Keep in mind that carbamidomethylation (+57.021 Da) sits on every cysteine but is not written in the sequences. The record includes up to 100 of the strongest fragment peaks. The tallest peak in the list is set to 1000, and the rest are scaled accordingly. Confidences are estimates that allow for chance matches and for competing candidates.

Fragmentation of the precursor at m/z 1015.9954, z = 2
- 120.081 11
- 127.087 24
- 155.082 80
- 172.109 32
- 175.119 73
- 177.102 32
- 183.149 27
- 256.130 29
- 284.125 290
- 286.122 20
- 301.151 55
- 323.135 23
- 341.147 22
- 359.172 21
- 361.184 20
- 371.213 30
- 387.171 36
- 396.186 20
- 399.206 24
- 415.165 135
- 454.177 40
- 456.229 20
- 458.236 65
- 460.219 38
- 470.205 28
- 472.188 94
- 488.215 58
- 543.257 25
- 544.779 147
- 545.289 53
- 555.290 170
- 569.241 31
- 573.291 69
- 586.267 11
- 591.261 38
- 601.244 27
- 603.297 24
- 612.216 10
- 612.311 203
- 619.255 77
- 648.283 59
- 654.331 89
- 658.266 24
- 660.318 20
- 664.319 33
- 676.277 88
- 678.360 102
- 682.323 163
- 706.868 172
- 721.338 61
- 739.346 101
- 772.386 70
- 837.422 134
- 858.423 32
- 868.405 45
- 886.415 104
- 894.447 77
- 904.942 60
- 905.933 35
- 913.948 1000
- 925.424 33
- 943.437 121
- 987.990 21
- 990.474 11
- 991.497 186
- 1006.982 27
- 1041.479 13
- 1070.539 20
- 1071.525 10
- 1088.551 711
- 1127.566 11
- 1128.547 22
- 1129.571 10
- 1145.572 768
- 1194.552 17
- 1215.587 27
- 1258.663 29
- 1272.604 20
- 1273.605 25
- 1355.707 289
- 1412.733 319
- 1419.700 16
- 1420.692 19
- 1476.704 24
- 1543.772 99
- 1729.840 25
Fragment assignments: y1 = 175.119 | y3 = 361.184 | y4 = 458.236 | y5 = 555.290 | y6 = 612.311 | y8 = 837.422 | y9 = 894.447 | y10 = 991.497 | y11 = 1088.551 | y11²⁺ = 544.779 | y12 = 1145.572 | y12²⁺ = 573.291 | y13 = 1258.663 | y14 = 1355.707 | y14²⁺ = 678.360 | y15 = 1412.733 | y15²⁺ = 706.868 | y16 = 1543.772 | y16²⁺ = 772.386 | y18 = 1729.840 | y19²⁺ = 913.948 | b4 = 359.172 | b5 = 488.215 | b6 = 619.255 | b7 = 676.277 | b9 = 886.415 | b10 = 943.437 | b16 = 1476.704 | y11-H2O = 1070.539 | y11-NH3 = 1071.525 | y12-H2O = 1127.566 | y12-NH3 = 1128.547 | y19-H2O²⁺ = 904.942 | b5-H2O = 470.205 | b6-H2O = 601.244 | b7-H2O = 658.266 | b9-H2O = 868.405 | b10-H2O = 925.424 | b14-H2O = 1273.605 | a2 = 177.102 | a5 = 460.219 | a6 = 591.261 | a7 = 648.283 | a9 = 858.423 | parent-H2O²⁺ = 1006.982 | int(PG-CO) = 127.087 | int(PG) = 155.082 | int(PGE) = 284.125 | int(MGP) = 286.122 | int(MGPI) = 399.206 | int(PGEM) = 415.165 | int(PGEMG) = 472.188 | int(PGEMGP) = 569.241 | immonium F = 120.081
Top hit: GFPGEMGPIGPPGPQGPPGER
Est. probability: 0.99
Mods: none
Explained intensity: 85%
Residues the ladder does not order: G1-F2, P14-Q15, G19-E20

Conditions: Derived from Homo sapiens. The proteins were cleaved with trypsin. Fragmentation was done with HCD.